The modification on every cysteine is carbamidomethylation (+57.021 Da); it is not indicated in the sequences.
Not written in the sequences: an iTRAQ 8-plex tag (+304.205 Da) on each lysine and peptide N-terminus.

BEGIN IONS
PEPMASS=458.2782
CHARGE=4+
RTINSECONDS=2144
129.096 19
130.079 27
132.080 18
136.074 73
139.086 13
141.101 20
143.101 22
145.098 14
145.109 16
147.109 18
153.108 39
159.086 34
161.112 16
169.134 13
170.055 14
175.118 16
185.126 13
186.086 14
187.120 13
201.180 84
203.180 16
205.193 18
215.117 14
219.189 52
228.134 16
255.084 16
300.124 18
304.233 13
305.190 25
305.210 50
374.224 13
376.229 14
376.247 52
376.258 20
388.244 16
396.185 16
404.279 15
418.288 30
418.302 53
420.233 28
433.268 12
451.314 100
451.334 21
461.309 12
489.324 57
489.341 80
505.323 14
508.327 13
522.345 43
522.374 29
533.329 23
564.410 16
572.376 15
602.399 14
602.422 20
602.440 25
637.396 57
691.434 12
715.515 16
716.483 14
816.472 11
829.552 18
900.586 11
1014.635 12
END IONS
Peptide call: IAILNANYMAK (secure, 99%)
Mods: only the fixed ones
Elemental formula: C69[13C]14H140N20[15N]2O21S
Calculated mass: 1829.0694 Da
Precursor mass error: +7.8 ppm
Intensity explained: 28%
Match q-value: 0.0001
Precursor neutral mass: 1829.084 Da
Fragment matches: 136.074 immonium Y | 418.302 b(1) | 451.314 y(1) | 489.341 b(2) | 505.323 y(2)-NH3 | 522.345 y(2) | 602.422 b(3) | 715.515 b(4) | 816.472 y(4) | 829.552 b(5) | 900.586 b(6) | 1014.635 b(7)

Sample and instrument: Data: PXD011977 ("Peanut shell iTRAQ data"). The sample is from Arachis hypogaea. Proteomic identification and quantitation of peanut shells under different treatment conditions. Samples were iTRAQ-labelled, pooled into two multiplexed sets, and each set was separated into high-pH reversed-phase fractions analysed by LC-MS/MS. Recorded for this sample: run type: fraction series; material: shell; extract: high-pH reversed-phase peptide fraction; itraq channels: mixed treatment conditions. Digestion was done with trypsin. Acquired on TripleTOF 5600.